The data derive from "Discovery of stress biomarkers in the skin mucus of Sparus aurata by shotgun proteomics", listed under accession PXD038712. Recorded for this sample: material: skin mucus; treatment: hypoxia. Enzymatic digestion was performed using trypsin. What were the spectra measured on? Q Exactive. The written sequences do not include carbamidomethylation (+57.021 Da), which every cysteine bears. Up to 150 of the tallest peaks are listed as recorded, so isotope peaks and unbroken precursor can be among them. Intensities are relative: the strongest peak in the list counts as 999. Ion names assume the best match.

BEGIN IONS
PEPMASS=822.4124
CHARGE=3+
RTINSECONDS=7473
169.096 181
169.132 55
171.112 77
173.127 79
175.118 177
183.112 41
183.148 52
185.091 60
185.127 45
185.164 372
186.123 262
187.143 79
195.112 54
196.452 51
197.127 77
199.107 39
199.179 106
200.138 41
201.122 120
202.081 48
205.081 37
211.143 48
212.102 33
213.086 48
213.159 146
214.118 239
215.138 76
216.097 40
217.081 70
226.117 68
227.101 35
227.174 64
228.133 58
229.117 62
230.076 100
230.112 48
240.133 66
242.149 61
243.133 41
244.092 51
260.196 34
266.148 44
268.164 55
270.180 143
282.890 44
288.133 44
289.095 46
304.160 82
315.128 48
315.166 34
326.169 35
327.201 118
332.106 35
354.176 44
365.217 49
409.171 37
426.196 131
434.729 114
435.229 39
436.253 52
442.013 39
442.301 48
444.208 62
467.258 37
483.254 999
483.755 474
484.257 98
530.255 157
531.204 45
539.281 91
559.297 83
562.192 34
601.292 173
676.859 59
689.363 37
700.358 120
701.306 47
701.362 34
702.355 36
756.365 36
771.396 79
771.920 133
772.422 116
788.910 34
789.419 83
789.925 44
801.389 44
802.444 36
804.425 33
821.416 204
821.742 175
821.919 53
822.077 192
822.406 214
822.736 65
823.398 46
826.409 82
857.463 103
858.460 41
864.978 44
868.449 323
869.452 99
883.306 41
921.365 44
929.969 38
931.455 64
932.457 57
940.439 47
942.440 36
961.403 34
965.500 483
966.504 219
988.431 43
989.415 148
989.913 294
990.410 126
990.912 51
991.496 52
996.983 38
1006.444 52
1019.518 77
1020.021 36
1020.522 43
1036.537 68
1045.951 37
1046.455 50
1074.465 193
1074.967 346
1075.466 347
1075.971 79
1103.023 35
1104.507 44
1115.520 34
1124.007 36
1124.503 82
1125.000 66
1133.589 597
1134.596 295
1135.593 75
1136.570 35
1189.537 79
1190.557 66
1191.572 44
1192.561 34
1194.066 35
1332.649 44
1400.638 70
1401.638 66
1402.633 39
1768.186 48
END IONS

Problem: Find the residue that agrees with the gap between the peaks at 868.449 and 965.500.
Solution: The two peaks differ by 97.051; this matches proline (P), residue mass 97.053.

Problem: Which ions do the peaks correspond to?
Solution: [(169.096, "int AP"), (171.112, "int GL"), (173.127, "int IS-CO"), (175.118, "y1"), (183.112, "int IS-H2O"), (185.164, "int VI-CO"), (186.123, "a2"), (195.112, "int PP"), (199.107, "int PE-CO"), (201.122, "int IS"), (213.159, "int VI"), (214.118, "b2"), (216.097, "int DQ-CO"), (217.081, "int SE"), (227.101, "int PE"), (240.133, "int APA"), (242.149, "int AVA"), (244.092, "int DQ"), (266.148, "int PAP"), (268.164, "int PAV"), (304.160, "y2"), (315.128, "int DQA"), (327.201, "b3"), (332.106, "int SED"), (365.217, "int PPAV"), (434.729, "y8++"), (435.229, "y8++ isotope"), (436.253, "int PPAVA"), (467.258, "b5-H2O"), (483.254, "y9++"), (483.755, "y9++ isotope"), (484.257, "y9++ 2nd isotope"), (530.255, "y4"), (601.292, "y5"), (689.363, "b7"), (700.358, "y6"), (701.362, "y6 isotope"), (771.396, "y7"), (802.444, "b8"), (822.406, "precursor+++"), (822.736, "precursor+++ isotope"), (868.449, "y8"), (869.452, "y8 isotope"), (965.500, "y9"), (966.504, "y9 isotope"), (1019.518, "y10-NH3"), (1020.522, "y10-NH3 isotope"), (1036.537, "y10"), (1133.589, "y11"), (1134.596, "y11 isotope"), (1135.593, "y11 2nd isotope")]

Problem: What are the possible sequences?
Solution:
* NVISAFGLSEDQAPAPPAVAPEER (confidence 99%)

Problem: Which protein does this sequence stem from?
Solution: Trafficking from ER to golgi regulator (TFG, A0A671V126), residues 181 to 204.